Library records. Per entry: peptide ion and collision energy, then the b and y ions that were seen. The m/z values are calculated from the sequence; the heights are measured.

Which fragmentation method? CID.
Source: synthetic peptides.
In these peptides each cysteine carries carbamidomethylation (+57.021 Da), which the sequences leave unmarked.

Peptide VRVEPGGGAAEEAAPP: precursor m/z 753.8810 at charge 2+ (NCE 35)
Peak: 213.123 / 6 y2
Peak: 256.177 / 1 b2
Peak: 284.160 / 2 y3
Peak: 355.198 / 1 y4
Peak: 355.245 / 1 b3
Peak: 412.225 / 1 b9^2+
Peak: 447.743 / 1 b10^2+
Peak: 484.240 / 6 y5
Peak: 484.288 / 6 b4
Peak: 512.265 / 1 b11^2+
Peak: 576.786 / 1 b12^2+
Peak: 581.341 / 2 b5
Peak: 612.304 / 3 b13^2+
Peak: 613.283 / 1 y6
Peak: 638.362 / 5 b6
Peak: 647.823 / 16 b14^2+
Peak: 684.320 / 1 y7
Peak: 695.383 / 3 b7
Peak: 696.349 / 15 b15^2+
Peak: 704.347 / 3 y15^2+
Peak: 812.378 / 1 y9
Peak: 823.442 / 1 b9
Peak: 869.400 / 1 y10
Peak: 894.479 / 1 b10
Peak: 926.421 / 1 y11
Peak: 1023.474 / 6 y12
Peak: 1023.522 / 6 b11
Peak: 1152.517 / 2 y13
Peak: 1152.564 / 2 b12
Peak: 1223.601 / 5 b13
Peak: 1251.585 / 1 y14
Peak: 1294.639 / 100 b14
Peak: 1391.691 / 1 b15

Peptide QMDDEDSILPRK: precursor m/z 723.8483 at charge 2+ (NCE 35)
Peak: 260.106 / 3 b2
Peak: 303.214 / 3 y2
Peak: 357.237 / 10 y6^2+
Peak: 375.133 / 4 b3
Peak: 400.267 / 100 y3
Peak: 414.751 / 3 y7^2+
Peak: 479.272 / 40 y8^2+
Peak: 490.160 / 10 b4
Peak: 513.351 / 85 y4
Peak: 536.785 / 32 y9^2+
Peak: 594.299 / 21 y10^2+
Peak: 619.203 / 9 b5
Peak: 626.435 / 15 y5
Peak: 650.796 / 44 b11^2+
Peak: 659.819 / 13 y11^2+
Peak: 713.467 / 66 y6
Peak: 734.230 / 9 b6
Peak: 821.262 / 4 b7
Peak: 828.494 / 28 y7
Peak: 934.346 / 9 b8
Peak: 957.536 / 35 y8
Peak: 1047.430 / 18 b9
Peak: 1072.563 / 18 y9
Peak: 1144.483 / 2 b10
Peak: 1187.590 / 22 y10
Peak: 1300.584 / 4 b11
Peak: 1318.631 / 3 y11

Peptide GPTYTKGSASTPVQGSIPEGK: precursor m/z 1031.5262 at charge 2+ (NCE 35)
Peak: 333.177 / 1 y3
Peak: 419.193 / 1 b4
Peak: 430.230 / 71 y4
Peak: 506.277 / 1 y10^2+
Peak: 520.240 / 5 b5
Peak: 526.256 / 1 b11^2+
Peak: 543.314 / 6 y5
Peak: 574.783 / 1 b12^2+
Peak: 600.317 / 1 y12^2+
Peak: 624.317 / 1 b13^2+
Peak: 630.346 / 7 y6
Peak: 648.335 / 10 b6
Peak: 679.352 / 1 y14^2+
Peak: 687.367 / 22 y7
Peak: 688.346 / 7 b14^2+
Peak: 705.357 / 8 b7
Peak: 707.862 / 1 y15^2+
Peak: 760.373 / 1 b16^2+
Peak: 771.910 / 7 y16^2+
Peak: 792.389 / 9 b8
Peak: 815.426 / 7 y8
Peak: 822.434 / 9 y17^2+
Peak: 863.426 / 22 b9
Peak: 865.441 / 2 b18^2+
Peak: 903.965 / 12 y18^2+
Peak: 914.494 / 3 y9
Peak: 929.963 / 4 b19^2+
Peak: 950.458 / 13 b10
Peak: 954.489 / 5 y19^2+
Peak: 958.473 / 2 b20^2+
Peak: 1011.547 / 69 y10
Peak: 1051.505 / 32 b11
Peak: 1112.595 / 19 y11
Peak: 1148.558 / 1 b12
Peak: 1199.627 / 31 y12
Peak: 1247.627 / 16 b13
Peak: 1270.664 / 16 y13
Peak: 1357.696 / 14 y14
Peak: 1375.685 / 16 b14
Peak: 1414.717 / 56 y15
Peak: 1432.707 / 4 b15
Peak: 1519.739 / 6 b16
Peak: 1542.812 / 9 y16
Peak: 1632.823 / 100 b17
Peak: 1643.860 / 5 y17
Peak: 1729.875 / 1 b18
Peak: 1806.923 / 1 y18
Peak: 1858.918 / 4 b19
Peak: 1907.971 / 1 y19
Peak: 1915.940 / 1 b20

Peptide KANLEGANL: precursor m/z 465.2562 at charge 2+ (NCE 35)
Peak: 132.102 / 2 y1
Peak: 200.139 / 6 b2
Peak: 214.137 / 1 b4^2+
Peak: 246.145 / 31 y2
Peak: 307.169 / 1 b6^2+
Peak: 314.182 / 7 b3
Peak: 317.182 / 3 y3
Peak: 342.687 / 5 b7^2+
Peak: 374.203 / 30 y4
Peak: 399.709 / 51 b8^2+
Peak: 427.266 / 35 b4
Peak: 503.246 / 27 y5
Peak: 556.309 / 52 b5
Peak: 613.330 / 9 b6
Peak: 616.330 / 8 y6
Peak: 684.367 / 68 b7
Peak: 730.373 / 4 y7
Peak: 798.410 / 100 b8
Peak: 801.410 / 4 y8

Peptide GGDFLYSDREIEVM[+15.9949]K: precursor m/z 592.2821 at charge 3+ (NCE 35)
Peak: 197.112 / 1 y3^2+
Peak: 230.077 / 6 b3
Peak: 294.148 / 1 y2
Peak: 318.175 / 1 y5^2+
Peak: 377.146 / 9 b4
Peak: 393.217 / 4 y3
Peak: 460.747 / 5 y7^2+
Peak: 490.230 / 32 b5
Peak: 506.230 / 7 b9^2+
Peak: 518.261 / 10 y8^2+
Peak: 522.259 / 10 y4
Peak: 561.777 / 25 y9^2+
Peak: 570.751 / 14 b10^2+
Peak: 627.293 / 5 b11^2+
Peak: 635.343 / 8 y5
Peak: 643.308 / 100 y10^2+
Peak: 653.293 / 9 b6
Peak: 691.815 / 3 b12^2+
Peak: 699.850 / 90 y11^2+
Peak: 740.325 / 3 b7
Peak: 741.349 / 2 b13^2+
Peak: 764.386 / 6 y6
Peak: 773.385 / 48 y12^2+
Peak: 814.867 / 2 b14^2+
Peak: 830.898 / 23 y13^2+
Peak: 855.352 / 1 b8
Peak: 859.409 / 1 y14^2+
Peak: 920.487 / 1 y7
Peak: 1011.453 / 1 b9
Peak: 1035.514 / 1 y8
Peak: 1122.546 / 1 y9
Peak: 1140.496 / 1 b10
Peak: 1253.580 / 1 b11

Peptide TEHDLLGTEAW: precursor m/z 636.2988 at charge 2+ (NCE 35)
Peak: 205.097 / 31 y1
Peak: 231.098 / 1 b2
Peak: 276.134 / 26 y2
Peak: 368.156 / 1 b3
Peak: 405.177 / 8 y3
Peak: 434.214 / 1 b8^2+
Peak: 483.183 / 3 b4
Peak: 498.735 / 7 b9^2+
Peak: 506.225 / 5 y4
Peak: 521.254 / 1 y9^2+
Peak: 534.254 / 34 b10^2+
Peak: 563.246 / 28 y5
Peak: 585.775 / 1 y10^2+
Peak: 596.267 / 19 b5
Peak: 676.330 / 15 y6
Peak: 709.352 / 50 b6
Peak: 766.373 / 10 b7
Peak: 789.414 / 2 y7
Peak: 867.421 / 26 b8
Peak: 904.441 / 1 y8
Peak: 996.463 / 40 b9
Peak: 1041.500 / 1 y9
Peak: 1067.500 / 100 b10
Peak: 1170.543 / 1 y10